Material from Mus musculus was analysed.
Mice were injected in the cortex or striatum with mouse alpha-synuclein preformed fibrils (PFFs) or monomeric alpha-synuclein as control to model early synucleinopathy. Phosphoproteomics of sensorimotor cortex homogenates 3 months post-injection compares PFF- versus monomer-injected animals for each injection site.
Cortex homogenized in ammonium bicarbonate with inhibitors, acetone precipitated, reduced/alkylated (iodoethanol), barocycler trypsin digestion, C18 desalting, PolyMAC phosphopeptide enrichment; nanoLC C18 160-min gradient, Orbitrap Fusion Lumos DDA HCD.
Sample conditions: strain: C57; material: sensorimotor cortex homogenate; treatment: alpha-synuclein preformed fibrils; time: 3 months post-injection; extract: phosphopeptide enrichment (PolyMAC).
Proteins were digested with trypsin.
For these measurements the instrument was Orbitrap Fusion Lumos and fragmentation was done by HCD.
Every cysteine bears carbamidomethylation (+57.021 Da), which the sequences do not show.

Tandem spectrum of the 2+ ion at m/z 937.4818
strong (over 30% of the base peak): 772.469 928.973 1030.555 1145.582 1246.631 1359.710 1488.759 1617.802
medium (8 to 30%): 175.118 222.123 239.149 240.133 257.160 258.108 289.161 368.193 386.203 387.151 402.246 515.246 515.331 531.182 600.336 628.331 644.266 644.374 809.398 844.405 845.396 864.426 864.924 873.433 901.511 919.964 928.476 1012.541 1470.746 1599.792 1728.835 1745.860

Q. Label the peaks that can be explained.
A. 175.118 y1 +R | 289.161 y2 +N | 402.246 y3 +I | 515.331 y4 +I | 644.374 y5 +E | 772.469 y6 +K | 901.511 y7 +E | 1030.555 y8 +E | 1145.582 y9 +D | 1246.631 y10 +T | 1359.710 y11 +L | 1488.759 y12 +E | 1617.802 y13 +E | 809.398 y13(2+) | 1745.860 y14 +Q | 873.433 y14(2+) | 257.160 b2 +KQ | 386.203 b3 +E | 515.246 b4 +E | 628.331 b5 +L | 844.405 b7 +TD | 1012.541 y8-H2O | 1470.746 y12-H2O | 1599.792 y13-H2O | 1728.835 y14-NH3 | 864.426 y14-H2O(2+) | 864.924 y14-NH3(2+) | 239.149 b2-H2O | 240.133 b2-NH3 | 368.193 b3-H2O | 600.336 a5 | 928.476 prec-H2O(2+) | 928.973 prec-NH3(2+) | 258.108 internal QE | 387.151 internal QEE

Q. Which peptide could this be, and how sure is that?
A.
  KQEELTDEEKEIINR (almost certain)

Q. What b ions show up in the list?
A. b2, b3, b4, b5 and b7.

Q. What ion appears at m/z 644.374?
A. m/z 644.374: y5, the last 5 residues (EIINR), charge 1+.

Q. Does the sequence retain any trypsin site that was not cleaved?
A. 2 altogether: after K1 and K10.

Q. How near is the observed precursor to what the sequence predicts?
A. m/z (calc) = 937.4787; error = +3.3 ppm.